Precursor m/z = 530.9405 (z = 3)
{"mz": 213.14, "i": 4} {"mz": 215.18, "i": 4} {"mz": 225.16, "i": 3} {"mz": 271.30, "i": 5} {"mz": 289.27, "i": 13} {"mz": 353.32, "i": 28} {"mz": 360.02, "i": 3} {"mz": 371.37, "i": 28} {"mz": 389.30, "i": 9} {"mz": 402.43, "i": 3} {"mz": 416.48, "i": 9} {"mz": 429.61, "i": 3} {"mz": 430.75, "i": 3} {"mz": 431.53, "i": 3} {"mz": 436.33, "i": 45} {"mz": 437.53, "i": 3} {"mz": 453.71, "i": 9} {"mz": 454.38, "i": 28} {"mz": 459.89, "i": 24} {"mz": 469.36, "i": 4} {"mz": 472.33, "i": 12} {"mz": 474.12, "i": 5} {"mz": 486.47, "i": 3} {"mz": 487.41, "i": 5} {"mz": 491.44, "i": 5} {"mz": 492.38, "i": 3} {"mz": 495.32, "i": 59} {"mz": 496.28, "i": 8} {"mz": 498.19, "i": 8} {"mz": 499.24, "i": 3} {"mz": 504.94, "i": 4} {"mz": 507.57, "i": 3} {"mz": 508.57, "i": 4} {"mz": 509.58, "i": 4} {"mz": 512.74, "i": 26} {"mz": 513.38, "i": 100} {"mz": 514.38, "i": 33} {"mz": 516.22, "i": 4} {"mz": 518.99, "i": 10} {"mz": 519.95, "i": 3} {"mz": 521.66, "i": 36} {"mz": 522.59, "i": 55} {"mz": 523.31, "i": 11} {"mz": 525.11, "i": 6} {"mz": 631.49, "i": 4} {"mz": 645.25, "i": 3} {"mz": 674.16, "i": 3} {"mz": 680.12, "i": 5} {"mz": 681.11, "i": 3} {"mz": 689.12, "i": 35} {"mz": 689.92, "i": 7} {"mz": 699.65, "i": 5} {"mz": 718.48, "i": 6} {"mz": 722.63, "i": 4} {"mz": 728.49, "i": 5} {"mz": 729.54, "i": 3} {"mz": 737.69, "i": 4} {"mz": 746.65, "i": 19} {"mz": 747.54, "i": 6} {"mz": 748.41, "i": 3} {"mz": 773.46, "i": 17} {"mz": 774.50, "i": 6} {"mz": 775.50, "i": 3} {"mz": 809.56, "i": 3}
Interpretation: VDSSNKELSDNVRK - almost certain
PTMs: none
Calculated mass: 1589.8009 Da
Error: -0.8 ppm
Share of listed intensity explained: 16%
Backbone bonds with an ion: 7 of 13
Observed mass: 1589.800 Da
Fragment annotation: 402.43 [y(3)], 516.22 [y(4)], 718.48 [y(6)], 416.48 [y(7)++], 689.12 [y(12)++], 459.89 [y(12)+++], 746.65 [y(13)++], 215.18 [b(2)], 389.30 [b(4)], 498.19 [y(13)+++ or y(4)-H2O]

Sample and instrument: The study's record names Bathymodiolus thermophilus and Bathymodiolus azoricus. Conditions of this sample: material: gill tissue. Protein digestion was performed with trypsin. The fragment scans are low resolution (about ±0.5 m/z).